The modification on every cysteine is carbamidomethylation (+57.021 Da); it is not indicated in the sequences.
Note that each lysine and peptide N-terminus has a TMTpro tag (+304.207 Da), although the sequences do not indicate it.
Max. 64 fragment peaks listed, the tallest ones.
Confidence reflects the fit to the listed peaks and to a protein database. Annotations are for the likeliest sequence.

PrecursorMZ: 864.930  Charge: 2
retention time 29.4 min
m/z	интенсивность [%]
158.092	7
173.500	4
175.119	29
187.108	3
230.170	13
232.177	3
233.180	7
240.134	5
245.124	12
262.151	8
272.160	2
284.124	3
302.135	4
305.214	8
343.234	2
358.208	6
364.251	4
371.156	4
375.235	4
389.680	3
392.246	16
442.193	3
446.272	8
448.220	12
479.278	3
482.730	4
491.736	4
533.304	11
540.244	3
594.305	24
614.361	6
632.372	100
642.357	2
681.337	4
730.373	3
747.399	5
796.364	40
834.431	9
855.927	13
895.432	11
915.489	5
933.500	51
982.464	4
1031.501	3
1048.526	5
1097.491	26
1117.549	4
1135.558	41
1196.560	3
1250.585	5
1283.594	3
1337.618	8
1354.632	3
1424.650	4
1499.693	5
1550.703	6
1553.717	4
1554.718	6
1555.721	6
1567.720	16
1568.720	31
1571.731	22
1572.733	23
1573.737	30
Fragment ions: 158.092 = y1-17, 175.119 = y1, 187.108 = int(VS), 245.124 = y2-17, 262.151 = y2, 272.160 = int(SAI), 284.124 = int(SDV-18), 302.135 = int(SDV), 305.214 = cleaved tag, 358.208 = y3-17, 364.251 = a1, 375.235 = y3, 392.246 = b1, 446.272 = y4, 479.278 = b2, 533.304 = y5, 594.305 = b3, 614.361 = y6-18, 632.372 = y6, 681.337 = b4, 730.373 = y7-17, 747.399 = y7, 796.364 = b5, 834.431 = y8, 855.927 = parent-18^2, 895.432 = b6, 915.489 = y9-18, 933.500 = y9, 982.464 = b7, 1031.501 = y10-17, 1048.526 = y10, 1097.491 = b8, 1117.549 = y11-18, 1135.558 = y11, 1196.560 = b9, 1250.585 = y12, 1283.594 = b10, 1337.618 = y13, 1354.632 = b11
Best match: SSDSDVSDVSAISR
Match confidence: 0.99
Mods: only the fixed ones | Molecular formula: C63[13C]7H118N18[15N]2O30 | Matched intensity: 69% | Backbone bonds with an ion: 13 of 13 | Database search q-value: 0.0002

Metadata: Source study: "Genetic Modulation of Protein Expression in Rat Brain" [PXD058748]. The origin of the sample is Rattus norvegicus. Sample details: material: whole brain. Digestion protease: trypsin. The mass spectrometer used was Orbitrap Fusion, with HCD as the fragmentation method.